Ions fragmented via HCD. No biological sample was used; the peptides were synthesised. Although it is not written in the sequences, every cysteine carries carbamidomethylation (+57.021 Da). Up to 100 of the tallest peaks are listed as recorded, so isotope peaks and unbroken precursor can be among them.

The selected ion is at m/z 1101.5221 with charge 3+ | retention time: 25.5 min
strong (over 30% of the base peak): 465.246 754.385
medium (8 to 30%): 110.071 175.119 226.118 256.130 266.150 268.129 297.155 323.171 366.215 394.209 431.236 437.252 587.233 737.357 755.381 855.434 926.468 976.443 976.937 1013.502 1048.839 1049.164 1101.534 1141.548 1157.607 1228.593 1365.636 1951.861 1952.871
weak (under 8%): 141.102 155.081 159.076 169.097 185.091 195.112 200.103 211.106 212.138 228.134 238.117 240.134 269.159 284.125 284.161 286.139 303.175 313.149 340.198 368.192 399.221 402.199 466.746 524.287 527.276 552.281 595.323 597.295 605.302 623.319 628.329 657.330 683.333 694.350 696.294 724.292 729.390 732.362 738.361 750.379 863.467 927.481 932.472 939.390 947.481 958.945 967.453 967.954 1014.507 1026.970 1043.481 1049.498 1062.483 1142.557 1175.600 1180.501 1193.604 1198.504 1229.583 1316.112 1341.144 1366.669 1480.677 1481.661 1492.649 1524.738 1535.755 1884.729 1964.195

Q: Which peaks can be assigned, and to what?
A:
ion	m/z
Imm-H	110.071
int AP-CO	141.102
int PG	155.081
b2	159.076
int AP	169.097
y1	175.119
int PS	185.091
int PP	195.112
int AGA	200.103
int PAG	226.118
a3	228.134
b3-H2O	238.117
int AAP	240.134
b3	256.130
int APP	266.150
int PST-H2O	268.129
int PST	286.139
int PAGA	297.155
y2	303.175
int PPAG	323.171
int PAGAA	368.192
int PPAGA	394.209
int PSTL	399.221
y3	431.236
int PPAGAA	465.246
a7	524.287
b7	552.281
int PGTSED	587.233
a8	595.323
b8-H2O	605.302
b8	623.319
y5	657.330
y12²⁺	683.333
y6-NH3	737.357
y6-NH3+i	738.361
y6	754.385
y6+i	755.381
y7	855.434
y8	926.468
y18²⁺	976.443
y18²⁺+i	976.937
y9	1013.502
y9+i	1014.507
y19²⁺	1026.970
y32³⁺	1048.839
y32³⁺+i	1049.164
y32³⁺+2i	1049.498
y20²⁺	1062.483
y10	1141.548
y10+i	1142.557
y11	1228.593
y12	1365.636
y13	1480.677
y18	1951.861
y18+i	1952.871

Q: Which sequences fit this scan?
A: SAPPAGAAPSTLSAATPGTSEDHSQSATPPEQQR
Est. probability: 0.99